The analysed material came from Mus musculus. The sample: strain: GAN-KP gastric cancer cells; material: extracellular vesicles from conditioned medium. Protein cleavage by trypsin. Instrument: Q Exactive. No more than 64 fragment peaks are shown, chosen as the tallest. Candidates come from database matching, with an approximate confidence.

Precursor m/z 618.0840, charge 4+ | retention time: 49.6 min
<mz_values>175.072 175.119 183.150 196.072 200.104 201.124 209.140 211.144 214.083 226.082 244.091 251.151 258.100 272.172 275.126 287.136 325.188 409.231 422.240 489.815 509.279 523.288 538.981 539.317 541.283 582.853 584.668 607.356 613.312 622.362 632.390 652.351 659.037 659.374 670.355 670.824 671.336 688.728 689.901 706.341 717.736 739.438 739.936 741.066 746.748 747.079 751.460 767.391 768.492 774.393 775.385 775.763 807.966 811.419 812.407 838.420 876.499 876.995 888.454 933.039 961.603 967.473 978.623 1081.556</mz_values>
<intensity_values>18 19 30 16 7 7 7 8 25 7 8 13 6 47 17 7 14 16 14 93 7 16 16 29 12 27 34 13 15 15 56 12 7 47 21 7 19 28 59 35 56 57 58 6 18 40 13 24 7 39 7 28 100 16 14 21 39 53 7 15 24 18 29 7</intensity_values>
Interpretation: GSSSSAQLHHVDVWPLNLLRPR (confidence 99%)
Explained intensity: 71%; Bond coverage: 15 of 21; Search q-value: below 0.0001; Source protein: Solute carrier family 12 member 9 (Slc12a9, Q99MR3); Taxon: Mus musculus; Neutral mass: 2468.307 Da
Peak labels: 807.966 -> y13(2+); 489.815 -> y8(2+); 689.901 -> y11(2+); 739.936 -> y12(2+) M+1; 739.438 -> y12(2+); 632.390 -> y10(2+); 717.736 -> y18(3+); 876.995 -> y14(2+) M+1; 272.172 -> y2; 747.079 -> y19(3+) M+1; 876.499 -> y14(2+); 584.668 -> y14(3+); 183.150 -> PL-28 internal; 978.623 -> y8; 539.317 -> y13(3+) M+1; 775.763 -> y20(3+); 688.728 -> y17(3+); 582.853 -> y9(2+); 214.083 -> b3-18; 961.603 -> y8-17; 175.119 -> y1; 746.748 -> y19(3+); 175.072 -> SS internal; 275.126 -> HH internal; 538.981 -> y13(3+); 933.039 -> y15(2+); 622.362 -> y15(3+); 325.188 -> PLN internal; 251.151 -> LH internal; 751.460 -> y6-17; 211.144 -> PL internal; 768.492 -> y6; 200.104 -> AQ internal; 287.136 -> SAQ internal